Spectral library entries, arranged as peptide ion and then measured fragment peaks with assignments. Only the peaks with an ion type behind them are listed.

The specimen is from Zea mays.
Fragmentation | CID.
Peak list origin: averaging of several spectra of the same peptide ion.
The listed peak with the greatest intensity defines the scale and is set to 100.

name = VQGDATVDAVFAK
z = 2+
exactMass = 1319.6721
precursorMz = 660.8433
228.13 14 b2
365.21 20 y3
400.18 9 b4
464.28 10 y4
535.31 16 y5
555.23 7 b6-NH3
602.29 28 y12-H2O++
611.30 21 y12++
650.34 34 y6
651.83 7 precursor-H2O++
652.33 13 precursor-NH3++
653.32 8 b7-H2O
749.41 36 y7
839.38 6 b9-H2O
840.37 7 b9-NH3
850.45 40 y8
857.39 6 b9
921.49 27 y9
1036.52 18 y10
1075.53 6 y11-H2O
1093.54 100 y11
1204.57 12 y12-NH3
ID confidence: confident